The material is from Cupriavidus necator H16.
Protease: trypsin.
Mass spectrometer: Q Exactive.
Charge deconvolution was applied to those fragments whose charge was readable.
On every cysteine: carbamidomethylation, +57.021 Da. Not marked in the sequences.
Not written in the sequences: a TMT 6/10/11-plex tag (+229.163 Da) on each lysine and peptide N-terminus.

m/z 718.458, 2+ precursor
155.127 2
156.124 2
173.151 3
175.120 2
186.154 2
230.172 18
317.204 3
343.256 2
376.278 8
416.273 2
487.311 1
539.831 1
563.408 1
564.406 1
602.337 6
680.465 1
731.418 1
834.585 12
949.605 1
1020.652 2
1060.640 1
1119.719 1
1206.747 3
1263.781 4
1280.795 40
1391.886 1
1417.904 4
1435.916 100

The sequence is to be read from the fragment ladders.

Neutral mass 1434.901 Da (precursor m/z 718.458, 2+).

In the y series, reading runs from the C-terminus and begins at water plus a proton (19.018):
y1 376.278: +357.260 = K(+229.16)
y3 834.585: +458.307 = a gap that could be K(+229.16) + T
y4 949.605: +115.020 = D
y5 1020.652: +71.047 = A
y6 1119.719: +99.067 = V
From the final y ion to the whole peptide (MH+): 316.19 = S with the terminal +229.16

Start at 1.007 (a proton) and follow the b series from the N-terminus:
b1 317.204: +316.197 = S with the terminal +229.16
b2 416.273: +99.069 = V
b3 487.311: +71.038 = A
b4 602.337: +115.026 = D
b6 1060.640: +458.303 = a gap that could be K(+229.16) + T
Subtracting water and the last b ion from MH+: 357.26 = K(+229.16)

These steps get as far as SVAD[458.303]K, leaving the gaps open.

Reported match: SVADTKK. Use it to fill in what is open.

TK[+229.1629] accounts for the 458.303 gap (calc. 458.306).
Its calculated mass is 1434.901 Da, and the precursor gives 1434.901.

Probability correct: 0.99
Assignments: {"230.172": "whole tag", "317.204": "b1+", "376.278": "y1+", "416.273": "b2+", "487.311": "b3+", "602.337": "b4+", "834.585": "y3+", "949.605": "y4+", "1020.652": "y5+", "1060.640": "b6+", "1119.719": "y6+", "1435.916": "precursor+"}